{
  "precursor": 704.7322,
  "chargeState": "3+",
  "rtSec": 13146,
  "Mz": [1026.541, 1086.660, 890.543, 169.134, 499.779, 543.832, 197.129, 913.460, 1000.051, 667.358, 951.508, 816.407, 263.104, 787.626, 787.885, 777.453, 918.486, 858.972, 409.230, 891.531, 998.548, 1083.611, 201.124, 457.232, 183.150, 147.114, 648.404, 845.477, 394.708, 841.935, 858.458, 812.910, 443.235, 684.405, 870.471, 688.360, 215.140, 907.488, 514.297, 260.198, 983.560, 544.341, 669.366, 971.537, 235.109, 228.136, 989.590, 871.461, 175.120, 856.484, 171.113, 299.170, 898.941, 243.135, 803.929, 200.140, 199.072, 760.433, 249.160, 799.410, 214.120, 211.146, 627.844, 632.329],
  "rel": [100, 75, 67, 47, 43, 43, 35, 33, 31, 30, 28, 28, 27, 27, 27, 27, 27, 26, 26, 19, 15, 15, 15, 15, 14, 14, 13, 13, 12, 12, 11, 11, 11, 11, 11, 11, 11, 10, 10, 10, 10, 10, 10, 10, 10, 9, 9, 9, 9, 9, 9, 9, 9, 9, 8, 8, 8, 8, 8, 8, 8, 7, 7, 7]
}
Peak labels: [(147.11, "y1 +K"), (260.20, "y2 +L"), (648.40, "y6"), (777.45, "y7 +Q(deam)"), (890.54, "y8 +I"), (989.59, "y9 +V"), (1086.66, "y10 +P"), (543.83, "y10^2"), (971.54, "y18^2"), (1000.05, "y19^2 +G"), (171.11, "b2 +IG"), (228.14, "b3 +G"), (299.17, "b4 +A"), (816.41, "b8"), (913.46, "b9 +P"), (457.23, "b9^2"), (1026.54, "b10 +I"), (841.94, "b16^2"), (870.47, "b17^2 +G"), (983.56, "b19^2 +IL"), (760.43, "y7-NH3"), (667.36, "b7-H2O"), (918.49, "b18-NH3^2"), (200.14, "a3"), (998.55, "a10"), (169.13, "int. PV-CO"), (183.15, "int. PI-CO"), (197.13, "int. PV"), (211.15, "int. PI"), (215.14, "int. IQ(deam)-CO"), (243.14, "int. IQ(deam)")]
Plausible peptides:
  IGGATERMPIPVIQ(deam)AFGILK (near certain, 98%)
Formula: C97H162N24O26S
Precursor error: -3.1 ppm
Bonds covered: 15 of 19
Protein: Fumarate hydratase, mitochondrial (Fh, P97807)
Residues: 78-97
Organism: Mus musculus
Residues whose order the peaks leave open: T5-M8, A15-F16

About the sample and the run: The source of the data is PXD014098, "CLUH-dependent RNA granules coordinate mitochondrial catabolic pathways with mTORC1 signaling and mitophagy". The biological material was derived from Mus musculus. Recorded for this sample: material: primary hepatocytes; genotype: liver-specific Cluh knockout. Protease for the digest: trypsin. The fragmentation method was HCD, and the measurements were made on Q Exactive.